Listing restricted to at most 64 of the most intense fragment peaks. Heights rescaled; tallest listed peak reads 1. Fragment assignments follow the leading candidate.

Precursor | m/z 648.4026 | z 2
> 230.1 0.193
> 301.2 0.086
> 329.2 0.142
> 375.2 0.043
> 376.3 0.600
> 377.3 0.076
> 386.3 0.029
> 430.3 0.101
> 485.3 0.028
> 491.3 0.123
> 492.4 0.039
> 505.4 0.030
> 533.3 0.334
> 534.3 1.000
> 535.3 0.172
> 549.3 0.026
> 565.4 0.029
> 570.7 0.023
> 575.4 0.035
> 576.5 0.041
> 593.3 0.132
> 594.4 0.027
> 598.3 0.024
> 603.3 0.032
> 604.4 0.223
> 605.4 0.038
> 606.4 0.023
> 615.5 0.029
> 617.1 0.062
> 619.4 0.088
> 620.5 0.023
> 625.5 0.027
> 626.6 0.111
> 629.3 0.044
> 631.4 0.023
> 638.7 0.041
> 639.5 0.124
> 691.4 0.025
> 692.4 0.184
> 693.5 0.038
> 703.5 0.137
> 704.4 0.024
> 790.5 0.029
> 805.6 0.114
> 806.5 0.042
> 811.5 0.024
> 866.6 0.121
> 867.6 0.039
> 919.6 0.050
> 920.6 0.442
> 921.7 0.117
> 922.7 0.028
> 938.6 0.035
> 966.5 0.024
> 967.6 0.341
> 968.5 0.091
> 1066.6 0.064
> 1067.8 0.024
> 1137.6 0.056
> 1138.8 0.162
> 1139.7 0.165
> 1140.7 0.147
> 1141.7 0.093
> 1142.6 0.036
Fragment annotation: y1 at 376.3, y2 at 491.3, y3 at 604.4, y4 at 703.5, y5 at 866.6, y6 at 967.6, b1 at 329.2, b2 at 430.3, b3 at 593.3, b4 at 692.4, b5 at 805.6, b6 at 920.6, b3-H2O at 575.4, a1 at 301.2, a3 at 565.4, parent-H2O++ at 639.5, y1 isotope at 377.3, y2 isotope at 492.4, b3 isotope at 594.4, y3 isotope at 605.4, b4 isotope at 693.5, y4 isotope at 704.4, b5 isotope at 806.5, y5 isotope at 867.6, b6 isotope at 921.7, y6 isotope at 968.5
Ranking:
1. [TMT6plex]-VTYVIDK[TMT6plex]	99%
Modifications: a TMT 6/10/11-plex tag on the N-terminus and a TMT 6/10/11-plex tag on K7
Calculated mass: 1294.7902 Da
Share of listed intensity explained: 50%
Bond coverage: 6 of 6
Neutral mass: 1294.791 Da
Stretches of unproven order: none

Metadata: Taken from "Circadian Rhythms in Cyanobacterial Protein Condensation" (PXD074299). This one is from Synechococcus elongatus PCC 7942 = FACHB-805. Experimental condition: strain: PCC 7942; time: dusk; extract: insoluble pellet fraction. The digesting enzyme was trypsin. Instrument = Orbitrap Fusion Lumos; fragmentation = CID. Fragment masses are of low resolution, good to about 0.5 m/z.